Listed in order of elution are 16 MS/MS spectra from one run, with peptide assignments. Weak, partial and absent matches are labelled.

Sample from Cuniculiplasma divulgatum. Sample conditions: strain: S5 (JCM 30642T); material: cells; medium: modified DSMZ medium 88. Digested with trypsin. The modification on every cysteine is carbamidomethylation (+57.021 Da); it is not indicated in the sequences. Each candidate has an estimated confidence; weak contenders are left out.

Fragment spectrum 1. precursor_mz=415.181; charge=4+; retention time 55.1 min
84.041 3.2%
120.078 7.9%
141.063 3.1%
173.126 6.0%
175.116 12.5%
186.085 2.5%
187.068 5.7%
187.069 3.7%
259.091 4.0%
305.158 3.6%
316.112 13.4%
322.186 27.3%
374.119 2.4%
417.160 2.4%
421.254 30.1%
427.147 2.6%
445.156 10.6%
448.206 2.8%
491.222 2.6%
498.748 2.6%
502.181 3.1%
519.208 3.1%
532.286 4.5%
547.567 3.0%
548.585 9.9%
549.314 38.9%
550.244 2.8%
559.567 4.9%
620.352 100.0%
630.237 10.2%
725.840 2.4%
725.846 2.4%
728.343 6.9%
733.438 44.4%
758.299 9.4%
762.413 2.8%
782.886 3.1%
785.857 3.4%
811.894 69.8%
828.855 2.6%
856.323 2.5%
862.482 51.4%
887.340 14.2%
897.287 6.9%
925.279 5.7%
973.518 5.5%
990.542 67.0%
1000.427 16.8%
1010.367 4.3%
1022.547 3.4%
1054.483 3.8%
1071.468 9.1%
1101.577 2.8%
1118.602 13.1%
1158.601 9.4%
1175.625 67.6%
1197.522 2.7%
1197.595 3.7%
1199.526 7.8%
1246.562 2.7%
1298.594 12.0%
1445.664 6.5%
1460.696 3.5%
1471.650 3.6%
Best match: ADEEGQQEIAQVFR + a calcium ion in place of two protons (+37.947 Da) (site open)
Probability correct: 90%
From protein: Rubrerythrin (CPM_0888, A0A1N5UCG9)
Precursor neutral mass: 1656.695 Da
Peaks accounted for: 175.116: y1 +R, 322.186: y2 +F, 421.254: y3 +V, 549.314: y4 +Q, 620.352: y5 +A, 733.438: y6 +I, 862.482: y7 +E, 990.542: y8 +Q, 1118.602: y9 +Q, 1175.625: y10 +G, 1471.650: y12 +EE[+37.9469], 187.069: b2 +AD, 316.112: b3 +E, 925.279: b8, 305.158: y2-17, 532.286: y4-17, 973.518: y8-17, 1101.577: y9-17, 1158.601: y10-17, 897.287: a8, 120.078: Imm-F

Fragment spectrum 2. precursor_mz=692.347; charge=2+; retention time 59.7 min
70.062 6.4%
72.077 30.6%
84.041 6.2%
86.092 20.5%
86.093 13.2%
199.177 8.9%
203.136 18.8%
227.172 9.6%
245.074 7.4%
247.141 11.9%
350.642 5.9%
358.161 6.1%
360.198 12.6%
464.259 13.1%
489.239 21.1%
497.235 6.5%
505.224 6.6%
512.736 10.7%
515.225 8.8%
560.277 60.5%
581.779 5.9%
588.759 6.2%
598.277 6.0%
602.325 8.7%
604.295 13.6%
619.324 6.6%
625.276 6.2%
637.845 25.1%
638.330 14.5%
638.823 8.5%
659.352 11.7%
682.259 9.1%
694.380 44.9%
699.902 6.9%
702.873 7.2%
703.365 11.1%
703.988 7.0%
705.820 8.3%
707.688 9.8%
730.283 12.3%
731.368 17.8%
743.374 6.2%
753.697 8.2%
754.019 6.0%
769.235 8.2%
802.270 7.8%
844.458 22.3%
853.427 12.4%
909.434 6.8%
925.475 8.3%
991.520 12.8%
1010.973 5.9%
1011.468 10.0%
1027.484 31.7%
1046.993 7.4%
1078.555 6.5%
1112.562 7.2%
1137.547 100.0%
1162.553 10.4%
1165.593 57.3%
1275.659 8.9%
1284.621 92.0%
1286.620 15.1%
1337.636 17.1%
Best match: VFLDEVVAEANR, carrying a sodium ion in place of a proton (+21.982 Da) at an undetermined site
Probability correct: 90%
From protein: Nucleoid DNA-binding protein (CPM_1683, A0A1N5W8E4)
Precursor neutral mass: 1382.679 Da
Peaks accounted for: 360.198: y3 +ANR, 489.239: y4 +E, 560.277: y5 +A, 659.352: y6 +V, 909.434: y8 +E[+21.9819]V, 512.736: y9^2+ +D, 1137.547: y10 +L, 1284.621: y11 +F, 247.141: b2 +VF

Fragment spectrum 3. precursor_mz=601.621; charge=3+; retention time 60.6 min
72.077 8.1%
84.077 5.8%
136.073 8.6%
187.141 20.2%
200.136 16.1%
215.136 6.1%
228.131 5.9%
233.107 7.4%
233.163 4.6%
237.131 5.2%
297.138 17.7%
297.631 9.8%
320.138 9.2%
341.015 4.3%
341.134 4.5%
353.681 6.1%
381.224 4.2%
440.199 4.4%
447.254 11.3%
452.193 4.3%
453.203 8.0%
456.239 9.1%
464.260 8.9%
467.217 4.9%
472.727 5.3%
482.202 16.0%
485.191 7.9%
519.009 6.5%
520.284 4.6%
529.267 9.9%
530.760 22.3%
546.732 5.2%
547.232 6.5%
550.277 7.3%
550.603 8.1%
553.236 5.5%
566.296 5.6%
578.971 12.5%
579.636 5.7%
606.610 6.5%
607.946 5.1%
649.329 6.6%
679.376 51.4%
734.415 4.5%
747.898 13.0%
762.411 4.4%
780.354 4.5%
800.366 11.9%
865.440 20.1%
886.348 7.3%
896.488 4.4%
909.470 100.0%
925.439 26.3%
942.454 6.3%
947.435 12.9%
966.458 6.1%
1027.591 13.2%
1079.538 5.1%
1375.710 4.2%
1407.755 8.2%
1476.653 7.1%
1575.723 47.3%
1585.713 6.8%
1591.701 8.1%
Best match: no peptide assigned
Precursor neutral mass: 1801.841 Da

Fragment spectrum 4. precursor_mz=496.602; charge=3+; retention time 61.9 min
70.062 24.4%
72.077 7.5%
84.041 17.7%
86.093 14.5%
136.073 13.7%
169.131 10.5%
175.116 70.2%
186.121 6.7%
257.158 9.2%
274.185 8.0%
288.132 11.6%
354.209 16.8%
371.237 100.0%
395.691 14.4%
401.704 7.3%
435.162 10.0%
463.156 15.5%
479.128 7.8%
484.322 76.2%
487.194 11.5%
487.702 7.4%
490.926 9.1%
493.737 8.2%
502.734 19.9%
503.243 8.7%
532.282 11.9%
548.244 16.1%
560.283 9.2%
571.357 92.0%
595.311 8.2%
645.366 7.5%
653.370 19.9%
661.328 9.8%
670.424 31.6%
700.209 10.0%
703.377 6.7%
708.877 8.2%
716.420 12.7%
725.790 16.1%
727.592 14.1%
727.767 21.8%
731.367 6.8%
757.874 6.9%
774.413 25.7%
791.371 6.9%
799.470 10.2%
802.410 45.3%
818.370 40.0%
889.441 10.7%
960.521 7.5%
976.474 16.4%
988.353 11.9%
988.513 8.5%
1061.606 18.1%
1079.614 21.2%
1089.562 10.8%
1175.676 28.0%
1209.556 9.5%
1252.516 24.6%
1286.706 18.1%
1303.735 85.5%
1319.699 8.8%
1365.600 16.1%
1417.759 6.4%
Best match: unidentified
Precursor neutral mass: 1486.784 Da

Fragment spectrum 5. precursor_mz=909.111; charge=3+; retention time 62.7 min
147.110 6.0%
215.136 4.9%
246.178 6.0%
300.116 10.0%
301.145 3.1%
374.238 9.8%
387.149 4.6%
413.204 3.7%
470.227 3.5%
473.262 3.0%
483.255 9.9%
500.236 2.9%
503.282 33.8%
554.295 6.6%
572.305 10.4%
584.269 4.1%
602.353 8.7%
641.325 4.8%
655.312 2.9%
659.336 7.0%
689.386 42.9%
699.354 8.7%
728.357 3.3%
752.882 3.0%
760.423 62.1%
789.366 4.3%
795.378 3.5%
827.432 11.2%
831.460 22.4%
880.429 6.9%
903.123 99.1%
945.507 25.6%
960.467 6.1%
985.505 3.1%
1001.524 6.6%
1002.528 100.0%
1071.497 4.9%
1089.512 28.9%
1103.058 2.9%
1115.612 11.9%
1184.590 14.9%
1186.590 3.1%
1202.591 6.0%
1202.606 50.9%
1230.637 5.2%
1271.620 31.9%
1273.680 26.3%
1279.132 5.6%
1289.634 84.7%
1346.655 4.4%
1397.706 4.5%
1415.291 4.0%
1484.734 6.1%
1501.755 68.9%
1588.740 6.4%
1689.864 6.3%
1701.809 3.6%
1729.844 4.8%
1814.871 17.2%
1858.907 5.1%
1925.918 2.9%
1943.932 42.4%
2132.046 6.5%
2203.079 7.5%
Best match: ATGASIASSVDELSPSDLGNAASVEQVK, carrying a sodium ion in place of a proton (+21.982 Da) at an undetermined site
Probability correct: 90%
Precursor neutral mass: 2724.311 Da
Peaks accounted for: 147.110: y1 +K, 246.178: y2 +V, 374.238: y3 +Q, 503.282: y4 +E, 602.353: y5 +V, 689.386: y6 +S, 760.423: y7 +A, 831.460: y8 +A, 945.507: y9 +N, 473.262: y9^2+, 1002.528: y10 +G, 1115.612: y11 +L, 572.305: b7, 659.336: b8 +S, 960.467: b11 +SVD, 1089.512: b12 +E, 1202.591: b13 +L, 1289.634: b14 +S, 985.505: y10-17, 483.255: b6-18, 554.295: b7-18, 641.325: b8-18, 728.357: b9-18, 827.432: b10-18, 1071.497: b12-18, 1184.590: b13-18, 1271.620: b14-18, 903.123: precursor-18^3+

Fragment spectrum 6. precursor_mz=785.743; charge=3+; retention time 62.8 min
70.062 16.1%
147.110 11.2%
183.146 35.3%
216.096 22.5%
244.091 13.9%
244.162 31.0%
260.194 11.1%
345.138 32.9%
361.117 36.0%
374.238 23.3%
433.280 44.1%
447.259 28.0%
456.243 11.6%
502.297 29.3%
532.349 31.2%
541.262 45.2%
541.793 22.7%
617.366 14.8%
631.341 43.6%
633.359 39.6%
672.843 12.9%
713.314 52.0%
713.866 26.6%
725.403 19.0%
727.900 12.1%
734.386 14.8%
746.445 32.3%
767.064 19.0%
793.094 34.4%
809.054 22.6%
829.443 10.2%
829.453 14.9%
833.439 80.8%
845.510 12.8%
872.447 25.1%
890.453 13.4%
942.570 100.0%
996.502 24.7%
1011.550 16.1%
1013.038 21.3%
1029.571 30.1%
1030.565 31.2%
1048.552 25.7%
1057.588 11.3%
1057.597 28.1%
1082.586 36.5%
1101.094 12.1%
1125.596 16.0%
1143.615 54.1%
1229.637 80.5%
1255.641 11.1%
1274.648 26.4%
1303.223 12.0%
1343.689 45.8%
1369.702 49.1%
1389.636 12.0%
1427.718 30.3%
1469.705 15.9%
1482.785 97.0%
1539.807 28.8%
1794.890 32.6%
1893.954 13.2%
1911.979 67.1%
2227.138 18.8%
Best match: YLALVGDPVTN[-17.0265]EPIGTTEQNLK
Probability correct: 70%
Could also be: none of these (confidence 30%)
Precursor neutral mass: 2354.207 Da
Peaks accounted for: 260.194: y2 +LK, 374.238: y3 +N, 502.297: y4 +Q, 631.341: y5 +E, 833.439: y7 +TT, 890.453: y8 +G, 1229.637: y11 +EPI, 1427.718: y13 +TN[-17.0265], 617.366: b6, 829.443: b8 +DP, 1029.571: b10 +VT, 1255.641: b12 +N[-17.0265]E, 872.447: y8-18, 1082.586: y10-18, 541.793: y10-18^2+, 1011.550: b10-18

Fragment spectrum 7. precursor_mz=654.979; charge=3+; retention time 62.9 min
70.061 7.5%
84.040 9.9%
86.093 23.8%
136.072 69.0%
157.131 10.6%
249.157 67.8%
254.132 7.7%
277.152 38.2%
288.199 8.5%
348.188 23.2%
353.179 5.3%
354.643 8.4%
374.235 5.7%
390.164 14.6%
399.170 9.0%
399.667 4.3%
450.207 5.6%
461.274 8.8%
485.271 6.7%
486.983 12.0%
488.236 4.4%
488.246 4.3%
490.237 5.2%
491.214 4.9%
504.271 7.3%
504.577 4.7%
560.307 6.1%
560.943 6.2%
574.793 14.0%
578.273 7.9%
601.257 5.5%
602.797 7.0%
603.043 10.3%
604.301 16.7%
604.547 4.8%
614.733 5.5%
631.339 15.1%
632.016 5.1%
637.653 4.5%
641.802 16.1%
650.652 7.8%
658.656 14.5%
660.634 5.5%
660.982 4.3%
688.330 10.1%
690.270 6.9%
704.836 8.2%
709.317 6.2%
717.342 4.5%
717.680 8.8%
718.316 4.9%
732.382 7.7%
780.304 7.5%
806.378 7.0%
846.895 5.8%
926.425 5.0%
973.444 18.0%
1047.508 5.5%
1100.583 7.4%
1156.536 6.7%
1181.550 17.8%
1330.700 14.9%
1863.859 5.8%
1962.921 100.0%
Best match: unidentified
Precursor neutral mass: 1961.915 Da

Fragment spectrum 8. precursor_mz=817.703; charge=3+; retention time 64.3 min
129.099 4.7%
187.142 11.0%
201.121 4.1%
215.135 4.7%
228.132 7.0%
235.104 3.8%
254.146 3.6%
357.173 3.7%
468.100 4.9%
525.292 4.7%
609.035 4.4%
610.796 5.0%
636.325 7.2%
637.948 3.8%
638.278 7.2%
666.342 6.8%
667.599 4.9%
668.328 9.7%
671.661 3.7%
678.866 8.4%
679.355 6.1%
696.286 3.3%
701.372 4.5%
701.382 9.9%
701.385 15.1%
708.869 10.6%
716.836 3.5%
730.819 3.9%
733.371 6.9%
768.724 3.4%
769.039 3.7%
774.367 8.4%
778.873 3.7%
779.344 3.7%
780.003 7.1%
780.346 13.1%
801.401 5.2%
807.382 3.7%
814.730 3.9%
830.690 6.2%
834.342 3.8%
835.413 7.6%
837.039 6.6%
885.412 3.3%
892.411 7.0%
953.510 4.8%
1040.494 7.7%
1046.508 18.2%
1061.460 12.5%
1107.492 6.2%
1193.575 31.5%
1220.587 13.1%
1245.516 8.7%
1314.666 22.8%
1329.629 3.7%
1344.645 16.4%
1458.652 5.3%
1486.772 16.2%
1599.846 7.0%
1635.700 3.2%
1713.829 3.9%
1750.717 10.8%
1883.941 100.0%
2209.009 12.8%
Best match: INESDYGLTGGIFTEDPSEIQK, carrying a potassium ion in place of a proton (+37.956 Da) at an undetermined site
Probability correct: 40%
Could also be: none of these (confidence 60%)
Precursor neutral mass: 2450.087 Da
Peaks accounted for: 701.382: y6, 1458.652: y13, 780.346: y14^2+ +T, 780.003: y21^3+, 228.132: b2 +IN, 357.173: b3 +E, 892.411: b8, 1107.492: b11 +TGG, 1220.587: b12 +I, 1635.700: b15 +FTE[+37.9559], 1750.717: b16 +D

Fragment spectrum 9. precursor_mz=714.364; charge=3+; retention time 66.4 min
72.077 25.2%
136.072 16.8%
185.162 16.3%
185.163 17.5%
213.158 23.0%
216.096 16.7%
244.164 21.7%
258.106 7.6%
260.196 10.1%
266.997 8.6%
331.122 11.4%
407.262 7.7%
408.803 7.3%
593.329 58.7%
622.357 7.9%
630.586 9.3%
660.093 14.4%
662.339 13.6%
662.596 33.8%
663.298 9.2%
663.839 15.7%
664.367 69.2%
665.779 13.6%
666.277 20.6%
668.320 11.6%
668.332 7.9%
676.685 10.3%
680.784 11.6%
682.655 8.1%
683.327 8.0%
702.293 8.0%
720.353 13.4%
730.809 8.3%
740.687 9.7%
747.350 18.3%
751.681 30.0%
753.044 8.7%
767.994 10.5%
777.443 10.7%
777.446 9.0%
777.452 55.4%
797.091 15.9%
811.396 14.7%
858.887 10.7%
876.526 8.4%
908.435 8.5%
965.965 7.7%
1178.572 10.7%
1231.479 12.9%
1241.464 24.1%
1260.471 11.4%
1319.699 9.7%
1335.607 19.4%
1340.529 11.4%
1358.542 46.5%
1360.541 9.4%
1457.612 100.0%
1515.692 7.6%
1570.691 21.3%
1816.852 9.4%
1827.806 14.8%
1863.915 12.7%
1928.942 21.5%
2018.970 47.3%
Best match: IVLVGEIGGSNEELAAQYIK plus a calcium ion in place of two protons (+37.947 Da), site not determined
Probability correct: 40%
Could also be: none of these (confidence 60%)
Precursor neutral mass: 2140.070 Da
Peaks accounted for: 260.196: y2 +IK, 622.357: y5 +AQY, 858.887: y16^2+, 908.435: y17^2+ +V, 1928.942: y18 +L, 213.158: b2 +IV, 1335.607: b13, 1863.915: b18-18, 185.163: a2

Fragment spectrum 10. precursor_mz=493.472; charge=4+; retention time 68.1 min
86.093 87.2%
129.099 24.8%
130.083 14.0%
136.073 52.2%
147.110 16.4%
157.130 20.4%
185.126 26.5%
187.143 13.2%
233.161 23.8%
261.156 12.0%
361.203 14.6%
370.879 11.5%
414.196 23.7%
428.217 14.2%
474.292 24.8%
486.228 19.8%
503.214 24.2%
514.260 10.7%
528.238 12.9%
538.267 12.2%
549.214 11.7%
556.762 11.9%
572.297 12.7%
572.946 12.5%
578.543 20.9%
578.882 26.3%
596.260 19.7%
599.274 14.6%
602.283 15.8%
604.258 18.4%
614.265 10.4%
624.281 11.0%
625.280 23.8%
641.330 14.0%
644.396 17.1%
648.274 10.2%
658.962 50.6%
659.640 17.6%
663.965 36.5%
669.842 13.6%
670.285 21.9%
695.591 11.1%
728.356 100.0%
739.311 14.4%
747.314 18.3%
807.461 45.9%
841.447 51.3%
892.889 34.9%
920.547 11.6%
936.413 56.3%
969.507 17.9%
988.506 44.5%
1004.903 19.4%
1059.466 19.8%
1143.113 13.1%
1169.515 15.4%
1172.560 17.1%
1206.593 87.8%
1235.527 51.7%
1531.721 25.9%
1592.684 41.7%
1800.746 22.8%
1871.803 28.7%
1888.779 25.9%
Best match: unassigned
Precursor neutral mass: 1969.859 Da

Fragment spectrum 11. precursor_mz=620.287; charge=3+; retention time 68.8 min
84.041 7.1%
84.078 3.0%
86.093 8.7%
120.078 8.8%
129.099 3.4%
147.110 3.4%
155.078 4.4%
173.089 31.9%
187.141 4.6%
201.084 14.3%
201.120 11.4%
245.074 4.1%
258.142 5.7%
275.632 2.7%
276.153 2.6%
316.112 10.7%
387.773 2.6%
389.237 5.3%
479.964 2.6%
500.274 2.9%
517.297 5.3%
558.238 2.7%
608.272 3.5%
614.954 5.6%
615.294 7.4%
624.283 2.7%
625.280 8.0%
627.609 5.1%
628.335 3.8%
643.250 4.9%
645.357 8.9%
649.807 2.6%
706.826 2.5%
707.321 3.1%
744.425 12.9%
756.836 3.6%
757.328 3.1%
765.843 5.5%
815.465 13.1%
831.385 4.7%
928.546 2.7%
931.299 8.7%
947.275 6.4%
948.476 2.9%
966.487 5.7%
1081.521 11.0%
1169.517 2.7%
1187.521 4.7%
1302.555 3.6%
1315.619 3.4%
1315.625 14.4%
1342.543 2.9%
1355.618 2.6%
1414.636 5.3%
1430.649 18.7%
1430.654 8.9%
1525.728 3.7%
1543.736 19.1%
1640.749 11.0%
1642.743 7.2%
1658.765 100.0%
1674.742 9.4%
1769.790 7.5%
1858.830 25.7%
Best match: AEDLDSFDIAVQQLEK + a potassium ion in place of a proton (+37.956 Da) (site open)
Probability correct: 90%
From protein: Glutamate dehydrogenase (CPM_1207, A0A1N5V2F4)
Precursor neutral mass: 1857.839 Da
Peaks accounted for: 276.153: y2 +EK, 389.237: y3 +L, 517.297: y4 +Q, 645.357: y5 +Q, 744.425: y6 +V, 815.465: y7 +A, 928.546: y8 +I, 1081.521: y9 +D[+37.9559], 1315.625: y11 +SF, 1430.654: y12 +D, 1543.736: y13 +L, 1658.765: y14 +D, 201.084: b2 +AE, 316.112: b3 +D, 931.299: b8, 1342.543: b12, 258.142: y2-18, 500.274: y4-17, 628.335: y5-17, 649.807: y11-17^2+, 706.826: y12-18^2+, 707.321: y12-17^2+, 1525.728: y13-18, 1640.749: y14-18, 1769.790: y15-18, 173.089: a2, 1858.830: precursor, 245.074: int ED

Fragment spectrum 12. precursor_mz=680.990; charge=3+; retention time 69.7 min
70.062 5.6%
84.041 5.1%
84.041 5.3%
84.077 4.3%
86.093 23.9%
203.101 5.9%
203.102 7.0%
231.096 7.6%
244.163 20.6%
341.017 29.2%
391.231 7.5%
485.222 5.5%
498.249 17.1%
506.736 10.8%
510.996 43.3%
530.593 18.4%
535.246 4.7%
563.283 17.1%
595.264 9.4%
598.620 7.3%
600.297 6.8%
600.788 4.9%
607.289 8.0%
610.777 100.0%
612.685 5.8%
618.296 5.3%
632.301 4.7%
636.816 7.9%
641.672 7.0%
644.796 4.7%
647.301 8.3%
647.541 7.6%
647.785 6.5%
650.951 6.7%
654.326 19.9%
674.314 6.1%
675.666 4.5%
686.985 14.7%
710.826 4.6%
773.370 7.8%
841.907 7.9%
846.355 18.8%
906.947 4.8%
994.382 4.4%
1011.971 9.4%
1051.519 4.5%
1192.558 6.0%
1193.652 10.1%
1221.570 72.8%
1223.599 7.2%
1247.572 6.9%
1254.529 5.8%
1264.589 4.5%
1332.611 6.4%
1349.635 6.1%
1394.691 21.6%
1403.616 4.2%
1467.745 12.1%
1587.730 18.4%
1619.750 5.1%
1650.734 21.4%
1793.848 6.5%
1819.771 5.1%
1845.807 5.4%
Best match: TEQGDLLQVLGASQGDFPK with a calcium ion in place of two protons (+37.947 Da) (unlocalised)
Probability correct: 40%
Could also be: none of these (confidence 60%)
Precursor neutral mass: 2039.948 Da
Peaks accounted for: 244.163: y2 +PK, 391.231: y3 +F, 563.283: y5 +GD, 841.907: y16^2+, 231.096: b2 +TE, 1192.558: b11, 1650.734: b16, 674.314: y6-17, 1793.848: y17-17, 1332.611: b13-18, 203.102: a2

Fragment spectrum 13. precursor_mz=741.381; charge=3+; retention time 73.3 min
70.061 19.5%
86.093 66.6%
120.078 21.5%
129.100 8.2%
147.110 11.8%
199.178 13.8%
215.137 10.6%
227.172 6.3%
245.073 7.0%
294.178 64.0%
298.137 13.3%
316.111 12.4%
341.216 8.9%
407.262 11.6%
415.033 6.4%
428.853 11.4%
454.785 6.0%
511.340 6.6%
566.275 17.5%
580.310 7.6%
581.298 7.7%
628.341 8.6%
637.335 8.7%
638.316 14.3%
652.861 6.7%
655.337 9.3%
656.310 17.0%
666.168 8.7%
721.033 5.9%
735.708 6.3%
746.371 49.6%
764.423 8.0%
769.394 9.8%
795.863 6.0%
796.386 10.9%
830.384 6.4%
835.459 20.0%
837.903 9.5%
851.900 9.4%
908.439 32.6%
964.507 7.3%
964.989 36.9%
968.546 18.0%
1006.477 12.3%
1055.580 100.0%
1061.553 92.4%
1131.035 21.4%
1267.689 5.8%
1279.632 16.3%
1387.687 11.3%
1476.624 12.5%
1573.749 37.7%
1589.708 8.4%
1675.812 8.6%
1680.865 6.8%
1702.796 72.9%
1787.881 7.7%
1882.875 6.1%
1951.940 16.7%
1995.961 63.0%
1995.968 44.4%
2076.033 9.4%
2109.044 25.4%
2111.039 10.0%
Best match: IILELANGPTTPEADEILFK and a calcium ion in place of two protons (+37.947 Da), position not fixed by the fragments
Probability correct: 90%
From protein: Glutamate dehydrogenase (CPM_1207, A0A1N5V2F4)
Precursor neutral mass: 2221.121 Da
Peaks accounted for: 147.110: y1 +K, 294.178: y2 +F, 407.262: y3 +L, 764.423: y6 +DEI, 835.459: y7 +A, 964.507: y8 +E, 1061.553: y9 +P, 1882.875: y17, 1995.961: y18 +L, 2109.044: y19 +I, 227.172: b2 +II, 1387.687: b13, 1573.749: b15 +AD, 1702.796: b16 +E, 2076.033: b19 +ILF, 199.178: a2, 735.708: precursor-17^3+

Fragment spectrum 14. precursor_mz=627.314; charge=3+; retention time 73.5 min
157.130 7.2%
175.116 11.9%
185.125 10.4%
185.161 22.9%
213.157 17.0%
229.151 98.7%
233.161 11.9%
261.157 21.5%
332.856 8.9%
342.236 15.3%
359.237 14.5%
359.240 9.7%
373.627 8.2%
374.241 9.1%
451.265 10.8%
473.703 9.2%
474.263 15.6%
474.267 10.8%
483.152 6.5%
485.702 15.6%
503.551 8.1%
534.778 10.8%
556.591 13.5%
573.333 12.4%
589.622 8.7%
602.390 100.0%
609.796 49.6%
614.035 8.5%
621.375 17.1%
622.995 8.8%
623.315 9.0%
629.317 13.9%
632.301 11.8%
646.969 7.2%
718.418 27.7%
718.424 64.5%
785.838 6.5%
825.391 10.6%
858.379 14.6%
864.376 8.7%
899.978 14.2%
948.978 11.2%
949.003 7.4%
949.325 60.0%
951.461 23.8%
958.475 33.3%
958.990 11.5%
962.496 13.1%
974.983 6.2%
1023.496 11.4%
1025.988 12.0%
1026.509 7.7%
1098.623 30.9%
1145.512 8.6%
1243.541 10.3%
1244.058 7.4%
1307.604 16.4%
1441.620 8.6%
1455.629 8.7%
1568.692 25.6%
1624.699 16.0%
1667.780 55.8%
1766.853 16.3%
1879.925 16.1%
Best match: IVVLDEIDSGLDVDALR, carrying a calcium ion in place of two protons (+37.947 Da) at an undetermined site
Probability correct: 90%
From protein: FeS assembly ATPase SufC (CPM_0640, A0A1N5TSS3)
Precursor neutral mass: 1878.920 Da
Peaks accounted for: 175.116: y1 +R, 359.240: y3 +AL, 474.267: y4 +D, 573.333: y5 +V, 1455.629: y13, 1568.692: y14 +L, 1667.780: y15 +V, 1766.853: y16 +V, 589.622: y16^3+, 213.157: b2 +IV, 1307.604: b12, 825.391: y15-18^2+, 1879.925: precursor

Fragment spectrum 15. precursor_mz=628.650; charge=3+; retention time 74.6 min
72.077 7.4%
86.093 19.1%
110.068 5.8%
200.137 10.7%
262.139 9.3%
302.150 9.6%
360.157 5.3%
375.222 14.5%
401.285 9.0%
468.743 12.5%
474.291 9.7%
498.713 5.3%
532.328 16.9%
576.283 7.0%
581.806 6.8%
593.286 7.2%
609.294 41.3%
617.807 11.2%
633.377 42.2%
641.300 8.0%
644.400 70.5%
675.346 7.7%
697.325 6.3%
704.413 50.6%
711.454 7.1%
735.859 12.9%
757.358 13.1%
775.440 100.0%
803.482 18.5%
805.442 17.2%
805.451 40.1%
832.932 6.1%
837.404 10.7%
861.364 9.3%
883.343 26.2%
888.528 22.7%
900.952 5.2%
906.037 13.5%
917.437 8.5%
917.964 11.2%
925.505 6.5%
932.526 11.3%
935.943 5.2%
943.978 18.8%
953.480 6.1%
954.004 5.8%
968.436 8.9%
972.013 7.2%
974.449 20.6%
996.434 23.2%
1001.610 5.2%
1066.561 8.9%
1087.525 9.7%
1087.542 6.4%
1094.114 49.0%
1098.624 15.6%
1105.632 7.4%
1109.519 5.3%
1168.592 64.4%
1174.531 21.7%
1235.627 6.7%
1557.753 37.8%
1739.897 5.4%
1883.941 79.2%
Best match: SGGSVNETELIMGLVIDK plus a sodium ion in place of a proton (+21.982 Da), site not determined
Probability correct: 40%
Could also be: none of these (confidence 60%)
Precursor neutral mass: 1882.928 Da
Peaks accounted for: 262.139: y2 +DK, 375.222: y3 +I, 474.291: y4 +V, 644.400: y6 +GL, 775.440: y7 +M, 888.528: y8 +I, 1001.610: y9 +L, 1739.897: y16, 883.343: b9, 996.434: b10 +L, 1109.519: b11 +I, 832.932: y15-18^2+, 968.436: a10, 1883.941: precursor

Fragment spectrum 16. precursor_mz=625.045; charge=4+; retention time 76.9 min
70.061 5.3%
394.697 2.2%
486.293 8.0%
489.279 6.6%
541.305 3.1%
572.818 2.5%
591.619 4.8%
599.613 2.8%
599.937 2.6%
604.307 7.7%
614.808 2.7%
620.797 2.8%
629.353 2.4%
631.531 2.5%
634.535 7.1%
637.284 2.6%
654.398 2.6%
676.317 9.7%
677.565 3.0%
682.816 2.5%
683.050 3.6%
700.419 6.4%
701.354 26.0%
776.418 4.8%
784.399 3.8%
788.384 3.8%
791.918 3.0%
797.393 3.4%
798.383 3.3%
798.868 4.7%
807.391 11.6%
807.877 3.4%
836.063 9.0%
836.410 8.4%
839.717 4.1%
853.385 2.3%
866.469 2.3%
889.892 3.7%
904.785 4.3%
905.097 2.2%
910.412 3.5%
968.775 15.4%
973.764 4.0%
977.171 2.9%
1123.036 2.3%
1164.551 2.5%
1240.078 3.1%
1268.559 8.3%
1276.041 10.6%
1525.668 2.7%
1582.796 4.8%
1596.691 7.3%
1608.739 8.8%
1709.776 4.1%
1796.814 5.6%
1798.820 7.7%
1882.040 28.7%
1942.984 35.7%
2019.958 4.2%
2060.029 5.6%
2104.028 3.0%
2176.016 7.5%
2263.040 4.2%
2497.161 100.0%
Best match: FSSPELDLPVDGVMALSPDLNSR + a calcium ion in place of two protons (+37.947 Da) (site open)
Probability correct: 40%
Could also be: none of these (confidence 60%)
Precursor neutral mass: 2496.151 Da
Peaks accounted for: 489.279: y4, 604.307: y5 +D, 701.354: y6 +P, 788.384: y7 +S, 394.697: y7^2+, 1608.739: y15, 2176.016: y20, 2263.040: y21 +S, 1525.668: b14, 1596.691: b15 +A, 1709.776: b16 +L, 1796.814: b17 +S, 910.412: y17-17^2+, 1123.036: y21-18^2+, 620.797: precursor-17^4+, 2497.161: precursor